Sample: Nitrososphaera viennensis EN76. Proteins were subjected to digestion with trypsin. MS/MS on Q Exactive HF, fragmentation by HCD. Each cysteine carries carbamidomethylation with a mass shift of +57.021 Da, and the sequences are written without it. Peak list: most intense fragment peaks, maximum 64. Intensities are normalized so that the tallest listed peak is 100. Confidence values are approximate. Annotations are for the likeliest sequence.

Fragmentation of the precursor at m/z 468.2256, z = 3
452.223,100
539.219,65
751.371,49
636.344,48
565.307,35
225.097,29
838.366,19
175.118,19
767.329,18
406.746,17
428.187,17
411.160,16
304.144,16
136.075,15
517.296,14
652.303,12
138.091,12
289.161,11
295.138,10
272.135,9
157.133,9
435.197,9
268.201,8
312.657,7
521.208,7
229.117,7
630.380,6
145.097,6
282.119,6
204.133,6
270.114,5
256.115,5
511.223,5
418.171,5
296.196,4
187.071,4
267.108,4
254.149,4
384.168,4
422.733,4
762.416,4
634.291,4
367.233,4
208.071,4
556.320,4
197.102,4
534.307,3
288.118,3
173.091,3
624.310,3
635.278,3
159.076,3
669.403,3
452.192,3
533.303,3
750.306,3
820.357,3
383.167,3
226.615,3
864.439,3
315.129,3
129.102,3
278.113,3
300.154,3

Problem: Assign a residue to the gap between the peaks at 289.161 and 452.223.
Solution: The match is tyrosine (Y): gap 163.062, residue mass 163.063.

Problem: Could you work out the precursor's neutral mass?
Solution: By the relation M = (m/z − 1.00728) × 3, M is 1401.655 Da.

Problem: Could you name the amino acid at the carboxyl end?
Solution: Arginine, R.

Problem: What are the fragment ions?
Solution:
m/z 175.118: y1
m/z 289.161: y2
m/z 452.223: y3
m/z 226.615: y3++
m/z 565.307: y4
m/z 636.344: y5
m/z 751.371: y6
m/z 225.097: b2
m/z 282.119: b3
m/z 411.160: b4
m/z 539.219: b5
m/z 270.114: b5++
m/z 652.303: b6
m/z 767.329: b7
m/z 384.168: b7++
m/z 838.366: b8
m/z 272.135: y2-NH3
m/z 435.197: y3-NH3
m/z 521.208: b5-H2O
m/z 634.291: b6-H2O
m/z 635.278: b6-NH3
m/z 750.306: b7-NH3
m/z 820.357: b8-H2O
m/z 197.102: a2
m/z 383.167: a4
m/z 511.223: a5
m/z 624.310: a6
m/z 159.076: internal GE-CO
m/z 187.071: internal GE
m/z 229.117: internal ID
m/z 278.113: internal YN
m/z 300.154: internal IDA
m/z 315.129: internal GEQ
m/z 136.075: imm Y

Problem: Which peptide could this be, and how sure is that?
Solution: SHGEQIDAIYNR - 99%

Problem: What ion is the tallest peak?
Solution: That's y3 at m/z 452.223, in other words the last 3 residues (YNR), charge 1+.

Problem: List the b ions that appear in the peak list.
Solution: b2, b3, b4, b5, b6, b7 and b8.

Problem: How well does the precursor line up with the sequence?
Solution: Calculation gives m/z 468.2285, hence an error of -6.2 ppm.

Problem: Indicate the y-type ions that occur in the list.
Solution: y1, y2, y3, y4, y5 and y6.